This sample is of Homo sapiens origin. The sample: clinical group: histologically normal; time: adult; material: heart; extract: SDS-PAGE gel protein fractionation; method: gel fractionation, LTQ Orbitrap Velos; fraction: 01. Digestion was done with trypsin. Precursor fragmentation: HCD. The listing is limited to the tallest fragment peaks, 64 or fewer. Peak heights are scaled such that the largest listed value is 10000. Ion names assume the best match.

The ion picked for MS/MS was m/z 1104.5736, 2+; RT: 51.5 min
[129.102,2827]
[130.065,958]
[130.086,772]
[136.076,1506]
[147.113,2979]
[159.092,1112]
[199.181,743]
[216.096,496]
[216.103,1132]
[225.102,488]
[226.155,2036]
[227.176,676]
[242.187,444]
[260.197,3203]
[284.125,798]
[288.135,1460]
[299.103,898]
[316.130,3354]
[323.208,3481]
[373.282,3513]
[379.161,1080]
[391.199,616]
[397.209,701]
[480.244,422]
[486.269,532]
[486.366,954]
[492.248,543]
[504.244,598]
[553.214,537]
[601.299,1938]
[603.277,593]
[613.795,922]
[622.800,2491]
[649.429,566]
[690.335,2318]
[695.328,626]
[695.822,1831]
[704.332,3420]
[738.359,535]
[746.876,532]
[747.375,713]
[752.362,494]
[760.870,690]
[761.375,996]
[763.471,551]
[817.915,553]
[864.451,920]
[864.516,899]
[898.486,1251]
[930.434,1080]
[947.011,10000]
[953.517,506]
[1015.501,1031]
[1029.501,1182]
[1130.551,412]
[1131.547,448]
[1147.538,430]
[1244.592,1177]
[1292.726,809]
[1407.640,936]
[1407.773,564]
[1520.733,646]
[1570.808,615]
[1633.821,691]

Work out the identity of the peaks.
| m/z | ion |
|---|---|
| 147.113 | y1 +K |
| 260.197 | y2 +L |
| 373.282 | y3 +L |
| 486.366 | y4 +I |
| 649.429 | y5 +Y |
| 763.471 | y6 +N |
| 864.516 | y7 +T |
| 1292.726 | y12 |
| 1570.808 | y14 +YD |
| 898.486 | y16++ +PK |
| 947.011 | y17++ +P |
| 316.130 | b2 +WE |
| 129.102 | y1-H2O |
| 130.086 | y1-NH3 |
| 242.187 | y2-H2O |
| 288.135 | a2 |
| 199.181 | IL-CO internal |
| 216.096 | SQ internal |
| 226.155 | PK internal |
| 227.176 | IL internal |
| 323.208 | PPK internal |
| 379.161 | TNY internal |
| 391.199 | NYI internal |
| 486.269 | PPKY internal |
| 492.248 | TNYI internal |
| 504.244 | PKYD internal |
| 601.299 | PPKYD internal |
| 136.076 | imm(Y) |
| 159.092 | imm(W) |

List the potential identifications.
WEPPKYDGGSQVTNYILLK
Assignment confidence: firm, 99%
Other candidates: none